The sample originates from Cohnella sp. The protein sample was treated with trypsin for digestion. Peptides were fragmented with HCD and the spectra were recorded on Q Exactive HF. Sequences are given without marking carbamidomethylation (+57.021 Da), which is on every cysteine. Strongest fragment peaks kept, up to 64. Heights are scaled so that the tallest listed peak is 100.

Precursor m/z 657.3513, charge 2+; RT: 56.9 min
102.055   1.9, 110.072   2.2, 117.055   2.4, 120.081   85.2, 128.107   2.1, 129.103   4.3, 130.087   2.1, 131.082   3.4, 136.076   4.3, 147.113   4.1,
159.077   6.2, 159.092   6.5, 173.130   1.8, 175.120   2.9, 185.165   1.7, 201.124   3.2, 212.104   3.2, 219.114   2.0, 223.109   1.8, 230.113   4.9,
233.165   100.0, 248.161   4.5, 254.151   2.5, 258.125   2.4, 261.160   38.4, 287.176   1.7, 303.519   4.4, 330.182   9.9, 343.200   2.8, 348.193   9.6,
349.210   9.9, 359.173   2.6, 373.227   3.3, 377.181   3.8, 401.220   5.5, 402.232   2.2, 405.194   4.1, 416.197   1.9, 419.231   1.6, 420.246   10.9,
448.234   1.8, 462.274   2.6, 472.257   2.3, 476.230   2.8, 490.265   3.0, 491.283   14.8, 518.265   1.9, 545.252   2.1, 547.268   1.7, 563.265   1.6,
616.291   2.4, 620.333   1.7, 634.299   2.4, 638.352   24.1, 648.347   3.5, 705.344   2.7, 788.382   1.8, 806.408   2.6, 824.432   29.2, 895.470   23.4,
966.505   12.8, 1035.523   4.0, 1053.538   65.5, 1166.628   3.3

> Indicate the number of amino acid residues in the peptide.
12 residues in total.

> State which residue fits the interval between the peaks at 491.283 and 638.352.
Taking the difference yields 147.069, in agreement with phenylalanine (F), residue mass 147.068.

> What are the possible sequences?
FLSAAWFAATTK
Certainty: 0.99
Close rivals: -

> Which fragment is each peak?
a_2 at 233.165 | imm F at 120.081 | y_10 at 1053.538 | b_2 at 261.160 | y_7 at 824.432 | y_6 at 638.352 | y_8 at 895.470 | y_5 at 491.283 | y_9 at 966.505 | y_4 at 420.246 | y_3 at 349.210 | b_3-H2O at 330.182 | b_3 at 348.193 | imm W at 159.092 | int. SA at 159.077 | b_4-H2O at 401.220 | int. SAA at 230.113 | y_2 at 248.161 | y_1-H2O at 129.103 | int. AWF at 405.194 | y_1 at 147.113 | y_10-H2O at 1035.523 | precursor-H2O²⁺ at 648.347 | int. SA-CO at 131.082 | y_11 at 1166.628 | int. LS at 201.124 | int. SAA-H2O at 212.104 | b_5 at 490.265 | int. AAWF at 476.230 | int. LSAA at 343.200 | a_5 at 462.274 | int. AW at 258.125 | b_5-H2O at 472.257 | y_4-H2O at 402.232 | y_1-NH3 at 130.087 | int. FA at 219.114 | int. SAAW at 416.197 | y_10-H2O²⁺ at 518.265 | y_8²⁺ at 448.234 | int. LS-CO at 173.130 | b_4 at 419.231

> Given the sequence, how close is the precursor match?
The computed m/z is 657.3481; the error is therefore +4.9 ppm.

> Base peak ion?
You are looking at a_2 at m/z 233.165, which corresponds to the first 2 residues (FL), charge 1+, minus CO.

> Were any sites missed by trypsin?
None were missed.